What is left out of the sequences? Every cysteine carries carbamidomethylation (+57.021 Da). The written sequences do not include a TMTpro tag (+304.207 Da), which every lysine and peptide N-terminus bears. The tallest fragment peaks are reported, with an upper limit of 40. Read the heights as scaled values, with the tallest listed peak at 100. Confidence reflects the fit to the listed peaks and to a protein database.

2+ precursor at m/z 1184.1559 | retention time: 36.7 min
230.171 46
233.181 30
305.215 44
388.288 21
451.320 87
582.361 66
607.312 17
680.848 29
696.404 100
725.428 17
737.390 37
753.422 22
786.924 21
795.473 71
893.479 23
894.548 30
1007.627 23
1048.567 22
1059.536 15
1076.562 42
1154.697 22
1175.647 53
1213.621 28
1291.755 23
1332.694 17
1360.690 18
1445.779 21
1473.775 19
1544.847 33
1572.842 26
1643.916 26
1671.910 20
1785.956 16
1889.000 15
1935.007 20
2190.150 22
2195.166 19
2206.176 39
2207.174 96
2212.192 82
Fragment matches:
m/z 451.320: y1
m/z 582.361: y2
m/z 696.404: y3
m/z 795.473: y4
m/z 894.548: y5
m/z 1007.627: y6
m/z 1154.697: y7
m/z 1291.755: y8
m/z 753.422: b3
m/z 1076.562: b5
m/z 1213.621: b6
m/z 607.312: b6^2
m/z 1360.690: b7
m/z 680.848: b7^2
m/z 1473.775: b8
m/z 737.390: b8^2
m/z 1572.842: b9
m/z 786.924: b9^2
m/z 1671.910: b10
m/z 1785.956: b11
m/z 893.479: b11^2
m/z 1059.536: b5-NH3
m/z 725.428: a3
m/z 1048.567: a5
m/z 1332.694: a7
m/z 1445.779: a8
m/z 1544.847: a9
m/z 1643.916: a10
m/z 1175.647: precursor-NH3^2
m/z 305.215: whole tag
Leading candidate: YREWHHFLVVNMK
Confidence: confident
Modified residues: only the fixed ones; Molecular formula: C99[13C]14H169N25[15N]4O24S; Calculated monoisotopic mass: 2366.2967 Da; Precursor mass error: +0.2 ppm; Matched intensity: 72%; Residues the ladder does not order: Y1-E3, W4-H5

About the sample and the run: Source organism: Homo sapiens. Sample details: material: cells; health: childhood B cell precursor acute lymphoblastic leukemia; extract: soluble protein after heat treatment; fraction: 56. Enzyme: trypsin. Mass spectrometer: Q Exactive HF. Fragmentation method: HCD.